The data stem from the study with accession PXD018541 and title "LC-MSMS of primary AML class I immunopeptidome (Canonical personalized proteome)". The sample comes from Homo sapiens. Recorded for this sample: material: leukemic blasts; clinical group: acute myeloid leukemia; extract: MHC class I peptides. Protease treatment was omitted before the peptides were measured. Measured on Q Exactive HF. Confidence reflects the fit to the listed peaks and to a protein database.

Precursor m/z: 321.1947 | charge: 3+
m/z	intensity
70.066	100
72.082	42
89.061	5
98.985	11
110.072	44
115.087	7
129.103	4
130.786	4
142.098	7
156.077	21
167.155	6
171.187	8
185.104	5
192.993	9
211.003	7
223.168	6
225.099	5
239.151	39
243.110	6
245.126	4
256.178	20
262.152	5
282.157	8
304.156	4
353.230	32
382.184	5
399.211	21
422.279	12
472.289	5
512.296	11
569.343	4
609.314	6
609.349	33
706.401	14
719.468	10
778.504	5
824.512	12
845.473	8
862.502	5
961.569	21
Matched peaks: 156.077 [y1]; 243.110 [y2]; 399.211 [y3]; 512.296 [y4]; 609.349 [y5]; 706.401 [y6]; 862.502 [y7]; 256.178 [b2]; 353.230 [b3]; 719.468 [b6]; 225.099 [y2-H2O]; 382.184 [y3-NH3]; 845.473 [y7-NH3]; 239.151 [b2-NH3]; 961.569 [p]; 70.066 [Imm-P]; 72.082 [Imm-V]; 110.072 [Imm-H]
Peptide call: VRPPIRSH
ID confidence: 99%
Calculated monoisotopic mass: 960.5617 Da; Precursor mass error: +0.6 ppm; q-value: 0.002; Observed mass: 960.562 Da; Residues whose order the peaks leave open: none